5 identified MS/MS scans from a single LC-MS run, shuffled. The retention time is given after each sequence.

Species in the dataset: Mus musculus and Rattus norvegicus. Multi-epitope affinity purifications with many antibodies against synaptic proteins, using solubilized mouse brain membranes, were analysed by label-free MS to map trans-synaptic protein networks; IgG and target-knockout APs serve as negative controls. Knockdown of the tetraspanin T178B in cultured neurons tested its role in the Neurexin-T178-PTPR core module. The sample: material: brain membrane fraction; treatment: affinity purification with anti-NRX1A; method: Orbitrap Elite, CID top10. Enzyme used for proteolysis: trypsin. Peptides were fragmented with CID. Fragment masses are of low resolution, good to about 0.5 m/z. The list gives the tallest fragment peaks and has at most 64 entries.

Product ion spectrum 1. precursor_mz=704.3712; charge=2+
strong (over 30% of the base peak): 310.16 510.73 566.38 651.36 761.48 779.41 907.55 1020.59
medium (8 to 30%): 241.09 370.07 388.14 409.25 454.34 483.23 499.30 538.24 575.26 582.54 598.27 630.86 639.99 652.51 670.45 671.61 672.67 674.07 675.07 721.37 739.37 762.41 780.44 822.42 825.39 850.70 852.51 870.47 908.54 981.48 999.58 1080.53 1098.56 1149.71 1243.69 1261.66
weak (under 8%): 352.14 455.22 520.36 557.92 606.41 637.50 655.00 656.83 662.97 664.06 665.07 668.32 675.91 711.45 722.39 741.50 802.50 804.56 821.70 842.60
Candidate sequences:
- EEEIKQIEVYK [confident, 99%]
Peak labels: y_7 (907.55), y_6 (779.41), y_9-18^2 (566.38), y_5 (651.36), y_2 (310.16), y_8 (1020.59), y_8^2 (510.73), y_10^2 (639.99), y_4 (538.24), b_3-18 (370.07), y_3 (409.25), b_9 (1098.56), y_9^2 (575.26), b_8-18 (981.48), b_6-18 (739.37), b_9-18 (1080.53), b_10 (1261.66), y_7+i (908.54), y_6+i (780.44), b_3 (388.14), b_4-18 (483.23), b_2-18 (241.09), b_8 (999.58), b_7-18 (852.51), y_5+i (652.51), y_7^2 (454.34), y_9 (1149.71), b_10-18 (1243.69), b_7 (870.47), y_4-18 (520.36)
tR = 40.1 min

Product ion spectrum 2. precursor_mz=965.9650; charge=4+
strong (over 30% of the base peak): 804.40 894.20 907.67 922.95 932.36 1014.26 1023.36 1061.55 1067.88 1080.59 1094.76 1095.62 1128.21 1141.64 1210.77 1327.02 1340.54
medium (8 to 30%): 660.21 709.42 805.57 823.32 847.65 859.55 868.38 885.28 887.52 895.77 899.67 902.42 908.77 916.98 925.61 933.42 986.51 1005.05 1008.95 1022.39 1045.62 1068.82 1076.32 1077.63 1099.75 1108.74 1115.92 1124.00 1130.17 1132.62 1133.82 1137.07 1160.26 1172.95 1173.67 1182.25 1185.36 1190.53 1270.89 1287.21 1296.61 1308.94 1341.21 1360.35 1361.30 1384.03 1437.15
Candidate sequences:
- KGGVNGLTGDLEFGENGGNPNVHFEILGTNYGEELGR [confident, 99%]
Peak labels: y_10 (1095.62), b_12 (1141.64), b_27^3 (922.95), b_26^2 (1327.02), y_18^2 (1023.36), b_35^3 (1210.77), y_25^3 (907.67), y_7 (823.32), b_25^2 (1270.89), b_27^2 (1384.03), y_21^2 (1137.07), y_6 (660.21), y_24^2 (1287.21), b_8-18 (709.42), y_10-18 (1077.63), y_20^2 (1108.74), b_23^2 (1132.62)
tR = 71.3 min

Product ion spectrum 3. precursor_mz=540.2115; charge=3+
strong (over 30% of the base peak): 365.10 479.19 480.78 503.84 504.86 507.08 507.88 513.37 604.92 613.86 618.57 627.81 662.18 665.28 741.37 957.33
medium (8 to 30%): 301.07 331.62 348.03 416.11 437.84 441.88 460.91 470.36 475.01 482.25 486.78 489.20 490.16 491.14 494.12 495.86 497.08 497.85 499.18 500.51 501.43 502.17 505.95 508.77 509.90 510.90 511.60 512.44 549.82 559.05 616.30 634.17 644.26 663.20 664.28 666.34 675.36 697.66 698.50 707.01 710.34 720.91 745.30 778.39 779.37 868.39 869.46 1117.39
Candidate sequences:
- HSYHHPDQDHWC[Carbamidomethyl] [confident, 99%]
Peak labels: b_10^2 (627.81), y_7^2 (479.19), y_7 (957.33), b_5 (662.18), y_11^2 (741.37), y_2 (365.10), b_11^2 (720.91), b_5+i (663.20), y_10^2 (697.66), b_7^2 (437.84), y_3 (502.17), y_5 (745.30), b_5^2 (331.62), y_9^2 (616.30), b_5-18 (644.26), b_9 (1117.39)
tR = 23.8 min

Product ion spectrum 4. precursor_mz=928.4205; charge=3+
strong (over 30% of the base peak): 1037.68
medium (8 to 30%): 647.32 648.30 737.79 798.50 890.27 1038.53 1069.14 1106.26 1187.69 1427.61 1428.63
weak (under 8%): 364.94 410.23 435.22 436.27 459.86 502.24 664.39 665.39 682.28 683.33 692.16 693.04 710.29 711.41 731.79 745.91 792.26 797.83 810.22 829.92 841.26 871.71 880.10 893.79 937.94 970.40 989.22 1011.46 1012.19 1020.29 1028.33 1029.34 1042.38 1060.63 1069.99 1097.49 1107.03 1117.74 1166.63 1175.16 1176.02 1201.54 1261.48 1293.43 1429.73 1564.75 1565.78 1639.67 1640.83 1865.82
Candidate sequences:
- DFFYHPETQQYFFDRDPDIFR [confident, 99%]
Peak labels: y_16^2 (1037.68), y_5 (647.32), y_17^2 (1106.26), b_16^2 (1069.14), y_20^3 (890.27), y_17^3 (737.79), y_18^2 (1187.69), y_5+i (648.30), y_3 (435.22), b_5 (710.29), y_19^3 (841.26), b_18^2 (1175.16), a_5 (682.28), y_19^2 (1261.48), y_15^2 (989.22), b_15^2 (1011.46), b_3 (410.23), y_3+i (436.27), b_5+i (711.41)
tR = 72.1 min

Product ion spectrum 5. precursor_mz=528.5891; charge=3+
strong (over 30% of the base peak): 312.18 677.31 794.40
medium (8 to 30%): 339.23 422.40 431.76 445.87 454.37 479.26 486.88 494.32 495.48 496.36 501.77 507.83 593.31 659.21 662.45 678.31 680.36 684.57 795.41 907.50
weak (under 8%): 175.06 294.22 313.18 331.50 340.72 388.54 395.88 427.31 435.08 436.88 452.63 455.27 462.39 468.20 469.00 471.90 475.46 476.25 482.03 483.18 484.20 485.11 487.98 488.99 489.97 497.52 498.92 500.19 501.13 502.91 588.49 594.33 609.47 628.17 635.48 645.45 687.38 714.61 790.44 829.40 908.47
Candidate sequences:
- RYSSVSNIYSDHR [confident, 99%]
Peak labels: y_5 (677.31), b_7 (794.40), y_2 (312.18), y_5+i (678.31), b_5 (593.31), b_7+i (795.41), y_8^2 (496.36), b_4 (494.32), b_8 (907.50), b_8^2 (454.37), y_11^3 (422.40), y_5^2 (339.23), b_6 (680.36), y_5-18 (659.21), y_6 (790.44), b_8+i (908.47), b_5+i (594.33), y_3 (427.31), y_6^2 (395.88), y_1 (175.06), b_6^2 (340.72), y_2-18 (294.22)
tR = 29.8 min